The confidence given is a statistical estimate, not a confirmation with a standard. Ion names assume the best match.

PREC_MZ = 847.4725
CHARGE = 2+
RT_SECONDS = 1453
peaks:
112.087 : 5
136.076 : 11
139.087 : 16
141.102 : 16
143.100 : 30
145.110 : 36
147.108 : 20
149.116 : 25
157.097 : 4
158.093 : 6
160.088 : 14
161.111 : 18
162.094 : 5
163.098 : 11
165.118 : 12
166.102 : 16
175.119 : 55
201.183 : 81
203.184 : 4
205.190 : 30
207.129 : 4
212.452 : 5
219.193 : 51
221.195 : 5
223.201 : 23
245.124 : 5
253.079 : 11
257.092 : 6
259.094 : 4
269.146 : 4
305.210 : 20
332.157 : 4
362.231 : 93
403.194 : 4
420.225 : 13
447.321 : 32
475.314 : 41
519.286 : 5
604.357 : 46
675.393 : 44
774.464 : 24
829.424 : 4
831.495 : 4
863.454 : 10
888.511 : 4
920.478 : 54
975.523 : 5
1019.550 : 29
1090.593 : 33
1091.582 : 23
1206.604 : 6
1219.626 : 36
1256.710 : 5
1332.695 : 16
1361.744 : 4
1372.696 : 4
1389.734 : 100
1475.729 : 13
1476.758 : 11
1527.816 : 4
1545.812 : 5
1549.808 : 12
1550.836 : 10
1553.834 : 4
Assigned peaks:
- y1 +R, 175.119
- y4 +ASS, 420.225
- y5 +V, 519.286
- y9, 863.454
- y10 +G, 920.478
- y11 +V, 1019.550
- y12 +A, 1090.593
- y13 +E, 1219.626
- y14 +I, 1332.695
- b1 +[+304.2054]-G, 362.231
- b2 +I, 475.314
- b3 +E, 604.357
- b4 +A, 675.393
- b5 +V, 774.464
- b6 +G, 831.495
- b7 +G, 888.511
- b8 +S, 975.523
- y1-NH3, 158.093
- y2-NH3, 245.124
- y3-NH3, 332.157
- y4-NH3, 403.194
- b11-H2O, 1256.710
- a2, 447.321
- int VG, 157.097
- immonium R-NH3, 112.087
- cleaved tag, 305.210
Shortlist: {"[+304.2054]-GIEAVGGSLSVASSR": "99%"}
Intensity explained: 48%
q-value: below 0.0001
Stretches of unproven order: L9-S10, A12-S14

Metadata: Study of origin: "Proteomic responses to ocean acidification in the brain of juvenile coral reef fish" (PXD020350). Organism: Acanthochromis polyacanthus. Recorded for this sample: material: whole brain; time: juvenile, 5 weeks old; extract: protein, tryptic peptides, SCX fractionated; mixed channels: control and elevated CO2 (short-term, long-term, inter-generational) for sensitive and tolerant parental phenotypes. Protein cleavage by trypsin. What were the spectra measured on? Q Exactive HF.